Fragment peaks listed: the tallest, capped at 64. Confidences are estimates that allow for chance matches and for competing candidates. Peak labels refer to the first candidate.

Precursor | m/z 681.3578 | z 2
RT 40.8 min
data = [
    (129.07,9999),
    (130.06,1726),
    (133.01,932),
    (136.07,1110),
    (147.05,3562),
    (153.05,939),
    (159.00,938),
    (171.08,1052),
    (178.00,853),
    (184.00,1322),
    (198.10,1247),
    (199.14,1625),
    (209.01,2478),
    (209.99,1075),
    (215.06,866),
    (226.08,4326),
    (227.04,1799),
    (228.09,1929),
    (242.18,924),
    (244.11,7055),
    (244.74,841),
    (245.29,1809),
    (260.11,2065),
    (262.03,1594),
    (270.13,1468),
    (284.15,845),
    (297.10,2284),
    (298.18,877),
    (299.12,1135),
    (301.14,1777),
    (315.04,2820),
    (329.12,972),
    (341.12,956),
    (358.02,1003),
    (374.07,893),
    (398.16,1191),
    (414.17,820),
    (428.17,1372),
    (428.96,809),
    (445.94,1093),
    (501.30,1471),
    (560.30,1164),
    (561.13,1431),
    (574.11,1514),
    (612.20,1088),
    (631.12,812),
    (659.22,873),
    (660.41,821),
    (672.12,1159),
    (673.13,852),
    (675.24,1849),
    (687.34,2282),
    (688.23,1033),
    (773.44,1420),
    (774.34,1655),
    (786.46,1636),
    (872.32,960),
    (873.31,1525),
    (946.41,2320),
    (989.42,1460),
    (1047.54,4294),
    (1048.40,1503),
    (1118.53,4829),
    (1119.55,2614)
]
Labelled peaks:
y1	147.05
y2	260.11
y4	501.30
y5	687.34
y6	786.46
y7	946.41
y8	1047.54
y9	1118.53
b2	244.11
b3	315.04
b6	675.24
b8	989.42
y1-H2O	129.07
b2-H2O	226.08
b3-H2O	297.10
b4-H2O	398.16
y5 isotope	688.23
y8 isotope	1048.40
y9 isotope	1119.55
Proposed peptides: {"DKATC(cam)VE(cam)QILK": "90%"}
Modified residues: carbamidomethylation on C5 and carbamidomethylation on E7
Chemical formula: C57H100N16O20S
Calculated mass: 1360.7021 Da
Precursor mass error: -0.7 ppm
Intensity explained: 52%
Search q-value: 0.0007
Precursor neutral mass: 1360.701 Da

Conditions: Cleavage enzyme: trypsin. Fragmentation = HCD. The fragment scans are low resolution (about ±0.5 m/z).